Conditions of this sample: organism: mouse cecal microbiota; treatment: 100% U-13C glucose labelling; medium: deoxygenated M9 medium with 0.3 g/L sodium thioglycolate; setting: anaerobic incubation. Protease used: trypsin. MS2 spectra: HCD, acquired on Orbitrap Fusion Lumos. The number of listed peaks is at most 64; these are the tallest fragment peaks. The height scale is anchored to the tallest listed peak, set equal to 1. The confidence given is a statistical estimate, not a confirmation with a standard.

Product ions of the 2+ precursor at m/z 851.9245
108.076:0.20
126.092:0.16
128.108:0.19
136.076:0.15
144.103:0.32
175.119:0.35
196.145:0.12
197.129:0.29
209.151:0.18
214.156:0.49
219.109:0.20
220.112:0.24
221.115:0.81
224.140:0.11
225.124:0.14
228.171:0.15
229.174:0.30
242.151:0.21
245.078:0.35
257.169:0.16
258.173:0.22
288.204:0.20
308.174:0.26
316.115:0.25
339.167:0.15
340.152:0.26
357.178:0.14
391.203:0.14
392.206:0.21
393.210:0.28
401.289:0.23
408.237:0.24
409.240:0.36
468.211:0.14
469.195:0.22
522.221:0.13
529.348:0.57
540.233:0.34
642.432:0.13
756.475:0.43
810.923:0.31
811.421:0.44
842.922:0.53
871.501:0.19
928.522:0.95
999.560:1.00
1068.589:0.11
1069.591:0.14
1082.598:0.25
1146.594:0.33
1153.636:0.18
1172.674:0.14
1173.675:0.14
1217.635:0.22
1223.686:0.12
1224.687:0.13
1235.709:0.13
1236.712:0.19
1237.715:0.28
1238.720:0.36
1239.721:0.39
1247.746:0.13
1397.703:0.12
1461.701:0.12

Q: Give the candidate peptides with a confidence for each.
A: QLDEAM(ox)AGDNIGALLR
Chance of being right: 0.99
Not ruled out: none

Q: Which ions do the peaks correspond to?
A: y1 = 175.119, a2 = 214.156, b2-H2O = 224.140, b2-NH3 = 225.124, b2 = 242.151, DE internal = 245.078, y2 = 288.204, DEA internal = 316.115, b3-H2O = 339.167, b3-NH3 = 340.152, b3 = 357.178, y3 = 401.289, b4-H2O = 468.211, b4-NH3 = 469.195, y5 = 529.348, b5-NH3 = 540.233, y6 = 642.432, y7 = 756.475, precursor-H2O(2+) = 842.922, y8 = 871.501, y9 = 928.522, y10 = 999.560, y11-CH4SO = 1082.598, y11 = 1146.594, y12-CH4SO = 1153.636, y12 = 1217.635, y14-CH4SO = 1397.703, y14 = 1461.701

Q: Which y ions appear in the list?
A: y1, y2, y3, y5, y6, y7, y8, y9, y10, y11, y12 and y14.